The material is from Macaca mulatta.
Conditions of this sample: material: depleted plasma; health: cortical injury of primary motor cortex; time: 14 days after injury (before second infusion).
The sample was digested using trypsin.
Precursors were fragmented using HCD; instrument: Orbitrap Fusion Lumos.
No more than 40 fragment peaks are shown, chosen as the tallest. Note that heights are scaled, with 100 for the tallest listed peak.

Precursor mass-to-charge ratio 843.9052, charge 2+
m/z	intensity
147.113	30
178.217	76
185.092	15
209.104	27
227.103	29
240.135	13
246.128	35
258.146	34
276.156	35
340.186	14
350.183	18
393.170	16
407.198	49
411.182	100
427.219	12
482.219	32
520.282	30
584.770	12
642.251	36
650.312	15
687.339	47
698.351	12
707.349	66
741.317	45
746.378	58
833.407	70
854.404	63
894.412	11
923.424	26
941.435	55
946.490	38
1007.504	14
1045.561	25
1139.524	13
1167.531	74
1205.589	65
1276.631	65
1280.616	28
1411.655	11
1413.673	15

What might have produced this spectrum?
C(+57.02)LHAC(+57.02)VISPEIMEK, 0.99

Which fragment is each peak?
147.113: y1
276.156: y2
407.198: y3
520.282: y4
746.378: y6
833.407: y7
946.490: y8
1045.561: y9
1205.589: y10
1276.631: y11
707.349: y12^2+
411.182: b3
482.219: b4
642.251: b5
741.317: b6
854.404: b7
941.435: b8
1167.531: b10
1280.616: b11
1411.655: b12
258.146: y2-H2O
393.170: b3-H2O
923.424: b8-H2O
246.128: a2
185.092: internal SP
209.104: internal HA
227.103: internal PE
340.186: internal PEI
427.219: internal ISPE

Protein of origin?
Complement factor H (CFH, H9H3P6), residues 1163 to 1176; number of other genes with the same peptide: 1.

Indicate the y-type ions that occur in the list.
y1, y2, y3, y4, y6, y7, y8, y9, y10, y11 and y12.

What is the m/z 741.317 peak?
m/z 741.317 is labelled b6, which refers to the first 6 residues (CLHACV), charge 1+.